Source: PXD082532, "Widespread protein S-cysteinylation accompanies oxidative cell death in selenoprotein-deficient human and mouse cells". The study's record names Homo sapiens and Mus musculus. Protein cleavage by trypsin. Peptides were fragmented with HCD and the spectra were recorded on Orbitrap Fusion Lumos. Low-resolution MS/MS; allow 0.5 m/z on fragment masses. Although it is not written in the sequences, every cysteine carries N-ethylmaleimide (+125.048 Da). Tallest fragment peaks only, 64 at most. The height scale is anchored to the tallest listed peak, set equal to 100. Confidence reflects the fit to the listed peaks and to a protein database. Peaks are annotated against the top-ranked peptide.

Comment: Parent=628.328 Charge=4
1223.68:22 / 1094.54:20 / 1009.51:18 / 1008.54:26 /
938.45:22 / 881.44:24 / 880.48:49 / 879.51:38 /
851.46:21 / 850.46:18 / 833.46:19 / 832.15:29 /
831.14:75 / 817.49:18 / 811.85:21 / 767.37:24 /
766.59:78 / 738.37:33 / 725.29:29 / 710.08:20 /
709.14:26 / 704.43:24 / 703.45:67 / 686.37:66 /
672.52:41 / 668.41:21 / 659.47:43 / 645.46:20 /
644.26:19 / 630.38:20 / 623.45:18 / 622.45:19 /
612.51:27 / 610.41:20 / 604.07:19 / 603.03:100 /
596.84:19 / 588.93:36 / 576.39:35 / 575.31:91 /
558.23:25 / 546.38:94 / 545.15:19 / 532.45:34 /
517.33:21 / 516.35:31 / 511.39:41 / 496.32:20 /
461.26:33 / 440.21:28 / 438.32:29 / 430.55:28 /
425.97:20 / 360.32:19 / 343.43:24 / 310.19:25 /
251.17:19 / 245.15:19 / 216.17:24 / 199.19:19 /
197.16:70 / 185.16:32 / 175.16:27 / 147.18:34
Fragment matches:
147.18  y1 +K
360.32  y3 +NV
461.26  y4 +T
575.31  y5 +N
703.45  y6 +Q
850.46  y7 +F
425.97  y7²⁺
1094.54  y9 +DE
197.16  b2 +[Delta:H(2)C(2)]-LG
310.19  b3 +I
438.32  b4 +Q
546.38  b10²⁺
603.03  b11²⁺ +I
659.47  b12²⁺ +I
709.14  b13²⁺ +V
766.59  b14²⁺ +D
831.14  b15²⁺ +E
833.46  y7-NH3
879.51  b8-H2O
880.48  b8-NH3
440.21  b12³⁺ or b8-H2O²⁺
511.39  b14³⁺ or a5
576.39  y5 13C
704.43  y6 13C
881.44  b8-NH3 13C
Interpretation: [Delta:H(2)C(2)]-LGIQTDDKGHIIVDEFQNTNVK
Confidence in the match: good, 85%
Could also be: none close
Theoretical neutral mass: 2509.2813 Da
Explained intensity: 53%
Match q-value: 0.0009
Protein's organism: Homo sapiens
Residues whose order the peaks leave open: L1-G2, T5-H10, N20-V21